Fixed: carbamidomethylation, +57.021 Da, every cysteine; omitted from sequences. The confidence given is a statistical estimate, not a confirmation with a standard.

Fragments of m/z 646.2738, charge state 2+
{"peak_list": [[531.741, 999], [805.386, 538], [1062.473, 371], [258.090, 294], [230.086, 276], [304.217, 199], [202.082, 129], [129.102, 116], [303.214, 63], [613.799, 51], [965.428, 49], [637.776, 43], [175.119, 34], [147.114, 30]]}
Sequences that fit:
1. NDPCPCGSEKK	probable
PTMs: only the fixed ones; Calculated monoisotopic mass: 1290.5333 Da; Backbone bonds with an ion: 4 of 10; Protein match: SEC-C domain protein (PP_1114, Q88NU0); Residues: 48-58; Species: Pseudomonas putida; Order not shown by the fragments: N1-D2, P5-K10
Peak labels:
531.741,y9++
805.386,y7
1062.473,y9
258.090,internal PC
202.082,a2
129.102,y1-H2O
965.428,y8
147.114,y1

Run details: The sample was obtained from Pseudomonas putida KT2440. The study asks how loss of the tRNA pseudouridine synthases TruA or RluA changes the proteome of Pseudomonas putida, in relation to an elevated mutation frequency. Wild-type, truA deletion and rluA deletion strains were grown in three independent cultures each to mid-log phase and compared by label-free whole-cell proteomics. Conditions of this sample: strain: PaW85 (KT2440 isogenic); material: whole cells; genotype: rluA deletion; medium: M9 glucose + casamino acids; time: mid-log phase. Digestion of the proteins employed trypsin. Which instrument? LTQ Orbitrap XL.